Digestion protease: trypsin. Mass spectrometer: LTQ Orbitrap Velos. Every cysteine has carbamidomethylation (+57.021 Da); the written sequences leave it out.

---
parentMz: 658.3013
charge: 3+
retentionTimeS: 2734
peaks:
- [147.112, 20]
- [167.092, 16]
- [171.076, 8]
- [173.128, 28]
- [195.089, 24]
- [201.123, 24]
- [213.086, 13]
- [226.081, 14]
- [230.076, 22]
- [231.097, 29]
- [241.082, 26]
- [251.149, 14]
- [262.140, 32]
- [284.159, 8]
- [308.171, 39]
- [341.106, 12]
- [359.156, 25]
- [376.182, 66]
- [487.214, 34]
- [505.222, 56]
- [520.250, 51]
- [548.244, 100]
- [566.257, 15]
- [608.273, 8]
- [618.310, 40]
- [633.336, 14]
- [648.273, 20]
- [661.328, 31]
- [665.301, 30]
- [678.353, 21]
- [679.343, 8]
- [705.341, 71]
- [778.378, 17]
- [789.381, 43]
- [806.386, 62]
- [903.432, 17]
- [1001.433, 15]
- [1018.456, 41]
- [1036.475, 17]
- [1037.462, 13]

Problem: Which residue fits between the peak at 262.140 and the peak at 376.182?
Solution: The spacing of 114.042 matches asparagine (N), whose residue mass is 114.043.

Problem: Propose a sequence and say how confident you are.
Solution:
1. EELGHLQNDMTSLENDK, probability 99%

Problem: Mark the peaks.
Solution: b5-H2O 548.244, y6 705.341, y3 376.182, y7 806.386, y4 505.222, b7-H2O 789.381, b9-H2O 1018.456, y5 618.310, internal-LGH 308.171, y4-H2O 487.214, y2 262.140, b6-H2O 661.328, a2 231.097, internal-SL-CO 173.128, b2-H2O 241.082, y3-NH3 359.156, internal-SL 201.123, internal-GH 195.089, internal-ND 230.076, y1 147.112, b9 1036.475, b8-H2O 903.432, internal-GH-CO 167.092, b5 566.257, internal-HL 251.149, b6 679.343

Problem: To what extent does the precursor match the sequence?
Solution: Theoretical m/z 658.3021; mass error -1.2 ppm.

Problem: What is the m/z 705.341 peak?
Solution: The annotation at m/z 705.341 is y6, which stands for the last 6 residues (SLENDK), charge 1+.

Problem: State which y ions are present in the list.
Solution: y1, y2, y3, y4, y5, y6 and y7.

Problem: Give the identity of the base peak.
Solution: m/z 548.244, ion b5-H2O, the first 5 residues (EELGH), charge 1+ after loss of water.